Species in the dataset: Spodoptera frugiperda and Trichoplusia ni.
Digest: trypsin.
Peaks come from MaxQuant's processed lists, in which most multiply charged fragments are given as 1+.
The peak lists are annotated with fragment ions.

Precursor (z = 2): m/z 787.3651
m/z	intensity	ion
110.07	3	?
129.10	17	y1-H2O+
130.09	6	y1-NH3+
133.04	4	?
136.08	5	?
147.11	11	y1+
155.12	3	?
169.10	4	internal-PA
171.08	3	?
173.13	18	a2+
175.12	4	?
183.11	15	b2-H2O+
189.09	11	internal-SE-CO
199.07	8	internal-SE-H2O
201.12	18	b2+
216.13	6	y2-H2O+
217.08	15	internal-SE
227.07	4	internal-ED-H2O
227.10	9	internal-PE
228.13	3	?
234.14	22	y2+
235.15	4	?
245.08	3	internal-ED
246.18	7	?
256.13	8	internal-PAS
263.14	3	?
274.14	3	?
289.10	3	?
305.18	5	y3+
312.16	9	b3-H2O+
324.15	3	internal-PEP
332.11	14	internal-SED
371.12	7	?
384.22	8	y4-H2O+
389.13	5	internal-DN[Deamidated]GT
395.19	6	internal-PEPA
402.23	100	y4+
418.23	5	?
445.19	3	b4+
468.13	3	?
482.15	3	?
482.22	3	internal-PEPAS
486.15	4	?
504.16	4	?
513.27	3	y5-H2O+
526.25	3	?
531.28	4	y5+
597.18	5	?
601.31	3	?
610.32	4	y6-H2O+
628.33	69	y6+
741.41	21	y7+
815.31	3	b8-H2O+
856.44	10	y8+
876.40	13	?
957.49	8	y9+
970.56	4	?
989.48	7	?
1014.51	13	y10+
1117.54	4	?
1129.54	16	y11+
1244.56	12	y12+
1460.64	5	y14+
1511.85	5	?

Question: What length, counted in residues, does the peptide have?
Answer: 15 amino acid residues.

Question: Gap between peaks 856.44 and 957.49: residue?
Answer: The gap is 101.05, which matches threonine (T), residue mass 101.05.

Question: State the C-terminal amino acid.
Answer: K, that is, lysine.

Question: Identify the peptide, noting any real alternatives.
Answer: ISEDN[Deamidated]GTDLPEPASK (high, 99%)

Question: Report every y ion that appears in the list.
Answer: y1, y2, y3, y4, y5, y6, y7, y8, y9, y10, y11, y12 and y14.